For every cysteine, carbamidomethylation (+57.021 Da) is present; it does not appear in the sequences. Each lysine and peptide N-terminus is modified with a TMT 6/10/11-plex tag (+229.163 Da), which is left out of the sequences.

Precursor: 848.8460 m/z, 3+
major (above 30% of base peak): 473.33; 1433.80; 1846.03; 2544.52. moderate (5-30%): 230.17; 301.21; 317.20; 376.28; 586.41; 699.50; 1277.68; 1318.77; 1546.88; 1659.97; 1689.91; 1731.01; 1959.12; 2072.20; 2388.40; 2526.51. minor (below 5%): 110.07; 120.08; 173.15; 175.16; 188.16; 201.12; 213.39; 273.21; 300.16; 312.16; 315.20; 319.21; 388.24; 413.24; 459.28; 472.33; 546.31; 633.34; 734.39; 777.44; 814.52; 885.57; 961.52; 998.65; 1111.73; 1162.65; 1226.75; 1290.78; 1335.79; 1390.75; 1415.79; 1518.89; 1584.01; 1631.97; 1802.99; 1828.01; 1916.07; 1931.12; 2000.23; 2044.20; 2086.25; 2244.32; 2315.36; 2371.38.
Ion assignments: 230.17 [cleaved tag]; 273.21 [a1]; 300.16 [int LAD]; 301.21 [b1]; 376.28 [y1]; 388.24 [b2]; 413.24 [int DILA]; 459.28 [b3]; 473.33 [y2]; 546.31 [b4]; 586.41 [y3]; 633.34 [b5]; 699.50 [y4]; 734.39 [b6]; 814.52 [y5]; 885.57 [y6]; 961.52 [b8]; 998.65 [y7]; 1111.73 [y8]; 1226.75 [y9]; 1290.78 [a9]; 1318.77 [b9]; 1415.79 [b10-H2O]; 1433.80 [b10]; 1518.89 [a11]; 1546.88 [b11]; 1584.01 [y10]; 1631.97 [a12]; 1659.97 [b12]; 1731.01 [b13]; 1828.01 [b14-H2O]; 1846.03 [b14]; 1931.12 [a15]; 1959.12 [b15]; 2044.20 [a16]; 2072.20 [b16]; 2086.25 [y15]; 2244.32 [y17]; 2544.52 [parent]
ID: ASASSTNLKDILADLIPK
Confidence: 99%
Mods: only the fixed ones
Molecular formula: C105[13C]12H201N24[15N]3O34
Monoisotopic mass: 2543.5143 Da
Precursor error: +0.7 ppm
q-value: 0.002
Source protein: Citrate synthase, mitochondrial (CS, O75390)
Precursor neutral mass: 2543.516 Da
Termini: one end was not made by the enzyme
Residues whose order the peaks leave open: N7-L8

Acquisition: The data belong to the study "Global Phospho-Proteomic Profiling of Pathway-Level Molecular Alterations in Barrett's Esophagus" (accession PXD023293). The origin of the sample is Homo sapiens. Proteins were proteolysed with trypsin. Analysis was carried out on Q Exactive HF-X. Multiply charged fragments may be listed at their singly charged m/z, since the data were charge-deconvoluted.